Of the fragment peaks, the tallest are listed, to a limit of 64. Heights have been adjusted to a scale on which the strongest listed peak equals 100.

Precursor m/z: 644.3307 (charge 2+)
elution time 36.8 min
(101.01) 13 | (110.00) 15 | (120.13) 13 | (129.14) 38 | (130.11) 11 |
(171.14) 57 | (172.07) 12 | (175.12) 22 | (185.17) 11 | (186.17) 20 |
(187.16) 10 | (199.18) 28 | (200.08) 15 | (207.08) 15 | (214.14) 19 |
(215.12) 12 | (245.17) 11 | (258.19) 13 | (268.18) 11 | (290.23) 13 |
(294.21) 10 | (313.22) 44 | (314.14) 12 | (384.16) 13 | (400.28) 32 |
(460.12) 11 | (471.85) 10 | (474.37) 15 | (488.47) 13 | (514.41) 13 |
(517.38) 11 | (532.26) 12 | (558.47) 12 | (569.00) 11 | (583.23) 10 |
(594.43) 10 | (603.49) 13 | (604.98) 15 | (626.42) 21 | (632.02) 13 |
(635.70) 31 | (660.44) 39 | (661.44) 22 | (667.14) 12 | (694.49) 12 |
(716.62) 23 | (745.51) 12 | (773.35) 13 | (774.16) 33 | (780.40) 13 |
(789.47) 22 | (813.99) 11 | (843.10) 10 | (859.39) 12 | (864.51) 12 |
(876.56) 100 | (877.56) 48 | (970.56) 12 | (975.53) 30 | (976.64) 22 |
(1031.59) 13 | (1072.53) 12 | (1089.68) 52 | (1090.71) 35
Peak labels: a2 171.14 | y1 175.12 | b2 199.18 | y2 290.23 | b3 313.22 | y9++ 488.47 | y4 532.26 | y5 603.49 | precursor-H2O++ 635.70 | y6 660.44 | y7 789.47 | y8 876.56 | y8 13C 877.56 | a10 970.56 | y9 975.53 | y9 13C 976.64 | y10-NH3 1072.53 | y10 1089.68 | y10 13C 1090.71
Peptide call: VVNVSEGALEDR
Chance of being right: 99%
Precursor error: +0.2 ppm
Intensity explained: 48%
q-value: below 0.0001
Measured neutral mass: 1286.647 Da

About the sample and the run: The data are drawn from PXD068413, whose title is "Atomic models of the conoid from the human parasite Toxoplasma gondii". The sample analysed here came from Toxoplasma gondii. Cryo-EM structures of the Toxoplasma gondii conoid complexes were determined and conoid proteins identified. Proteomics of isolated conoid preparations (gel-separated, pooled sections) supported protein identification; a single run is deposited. Protein cleavage by trypsin. Which instrument? Orbitrap Eclipse. Fragment m/z values are accurate only to about 0.5.